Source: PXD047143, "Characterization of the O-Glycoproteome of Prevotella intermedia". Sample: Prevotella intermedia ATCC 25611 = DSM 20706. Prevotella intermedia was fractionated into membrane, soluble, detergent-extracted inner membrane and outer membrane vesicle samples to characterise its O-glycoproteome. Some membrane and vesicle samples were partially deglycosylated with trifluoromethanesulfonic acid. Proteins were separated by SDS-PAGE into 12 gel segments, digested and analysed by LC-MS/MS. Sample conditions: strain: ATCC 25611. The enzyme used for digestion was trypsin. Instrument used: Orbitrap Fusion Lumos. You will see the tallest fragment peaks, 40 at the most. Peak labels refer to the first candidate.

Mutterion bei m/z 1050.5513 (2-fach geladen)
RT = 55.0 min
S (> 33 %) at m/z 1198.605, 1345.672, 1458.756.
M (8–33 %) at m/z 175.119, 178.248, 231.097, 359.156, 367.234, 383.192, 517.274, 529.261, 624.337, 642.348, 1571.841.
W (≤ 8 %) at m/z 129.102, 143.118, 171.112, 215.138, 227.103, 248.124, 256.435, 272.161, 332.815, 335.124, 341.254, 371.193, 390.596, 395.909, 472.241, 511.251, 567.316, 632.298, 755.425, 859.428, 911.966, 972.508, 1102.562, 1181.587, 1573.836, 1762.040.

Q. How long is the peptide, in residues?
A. Number of residues: 18.

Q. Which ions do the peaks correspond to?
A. 175.119 (y1 +R), 517.274 (y4 +QVD), 632.298 (y5 +D), 859.428 (y7 +NI), 972.508 (y8 +I), 1198.605 (y10 +PE), 1345.672 (y11 +F), 1458.756 (y12 +I), 1571.841 (y13 +I), 171.112 (b2 +GI), 272.161 (b3 +T), 529.261 (b5 +EQ), 642.348 (b6 +I), 755.425 (b7 +I), 1181.587 (y10-NH3), 383.192 (b4-H2O), 511.251 (b5-H2O), 624.337 (b6-H2O), 143.118 (a2), 215.138 (internal IT), 227.103 (internal PE), 231.097 (internal TE), 359.156 (internal TEQ), 371.193 (internal EQI), 472.241 (internal ITEQ), 567.316 (internal PEINI)

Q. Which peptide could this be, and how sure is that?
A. GITEQIIFPEINIDQVDR
Confidence in the match: confident